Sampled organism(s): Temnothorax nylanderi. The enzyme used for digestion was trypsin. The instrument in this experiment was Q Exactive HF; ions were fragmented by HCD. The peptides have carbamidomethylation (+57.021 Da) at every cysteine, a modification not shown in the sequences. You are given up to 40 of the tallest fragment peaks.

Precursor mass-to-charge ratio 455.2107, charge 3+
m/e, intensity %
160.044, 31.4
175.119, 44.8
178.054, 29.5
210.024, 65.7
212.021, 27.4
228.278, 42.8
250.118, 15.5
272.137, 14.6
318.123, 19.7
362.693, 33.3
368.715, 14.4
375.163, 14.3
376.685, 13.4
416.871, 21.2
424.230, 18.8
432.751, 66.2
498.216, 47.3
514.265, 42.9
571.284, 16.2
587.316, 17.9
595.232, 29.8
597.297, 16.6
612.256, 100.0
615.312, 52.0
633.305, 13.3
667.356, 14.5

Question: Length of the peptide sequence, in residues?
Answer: Residue count: 10.

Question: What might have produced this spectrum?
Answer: {"DRLETHNYCR": 0.99}

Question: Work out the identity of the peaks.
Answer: 175.119 y1 | 272.137 b2 | 318.123 y2-NH3 | 375.163 y5²⁺ | 376.685 b6²⁺ | 416.871 y9³⁺ | 498.216 y3 | 514.265 b4 | 587.316 a5 | 595.232 y4-NH3 | 597.297 b5-H2O | 612.256 y4 | 615.312 b5